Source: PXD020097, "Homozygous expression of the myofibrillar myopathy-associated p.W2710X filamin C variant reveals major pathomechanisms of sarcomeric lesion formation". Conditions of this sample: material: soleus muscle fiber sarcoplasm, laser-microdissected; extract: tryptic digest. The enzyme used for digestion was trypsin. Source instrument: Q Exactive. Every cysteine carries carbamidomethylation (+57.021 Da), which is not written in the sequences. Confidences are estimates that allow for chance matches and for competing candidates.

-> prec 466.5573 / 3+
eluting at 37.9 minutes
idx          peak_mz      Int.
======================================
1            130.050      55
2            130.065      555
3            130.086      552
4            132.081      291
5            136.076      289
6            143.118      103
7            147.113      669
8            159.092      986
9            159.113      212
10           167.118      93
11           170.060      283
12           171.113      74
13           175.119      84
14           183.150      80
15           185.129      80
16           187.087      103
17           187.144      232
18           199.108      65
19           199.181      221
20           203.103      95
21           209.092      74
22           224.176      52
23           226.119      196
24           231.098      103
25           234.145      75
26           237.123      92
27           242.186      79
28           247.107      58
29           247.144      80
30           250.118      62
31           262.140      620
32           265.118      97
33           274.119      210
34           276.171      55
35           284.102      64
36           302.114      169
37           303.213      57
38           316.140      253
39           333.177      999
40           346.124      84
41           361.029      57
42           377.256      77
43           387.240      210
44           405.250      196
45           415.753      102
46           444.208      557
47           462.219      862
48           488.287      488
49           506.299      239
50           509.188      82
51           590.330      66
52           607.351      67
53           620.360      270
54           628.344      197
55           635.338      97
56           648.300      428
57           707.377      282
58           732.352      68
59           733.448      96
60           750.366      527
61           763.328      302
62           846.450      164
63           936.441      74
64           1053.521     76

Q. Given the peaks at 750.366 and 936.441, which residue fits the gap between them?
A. The match is tryptophan (W): gap 186.075, residue mass 186.079.

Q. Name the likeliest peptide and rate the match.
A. KLYTEDWEADK (high)

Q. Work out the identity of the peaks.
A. 333.177 is y(3); 159.092 is imm W; 462.219 is y(4); 147.113 is y(1); 262.140 is y(2); 444.208 is y(4)-H2O; 130.086 is y(1)-NH3; 750.366 is b(6); 488.287 is b(4)-H2O; 648.300 is y(5); 763.328 is y(6); 136.076 is imm Y; 316.140 is y(5)-NH3²⁺; 506.299 is b(4); 274.119 is int. DW-CO; 387.240 is b(3)-H2O; 405.250 is b(3); 302.114 is int. DW; 231.098 is int. TE; 265.118 is int. YT; 635.338 is b(5); 203.103 is int. TE-CO; 237.123 is int. YT-CO; 346.124 is int. TED; 509.188 is int. YTED; 242.186 is b(2); 377.256 is a(3); 936.441 is b(7); 732.352 is b(6)-H2O; 247.107 is int. YT-H2O; 224.176 is b(2)-H2O

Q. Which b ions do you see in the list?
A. b2, b3, b4, b5, b6 and b7.

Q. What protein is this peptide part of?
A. Nebulin (Neb, A0A571BF58), residues 200 to 210 (shared; other genes: 1).

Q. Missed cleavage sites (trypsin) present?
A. 1, located after K1.

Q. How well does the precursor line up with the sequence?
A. -0.7 ppm, based on a calculated m/z of 466.5576.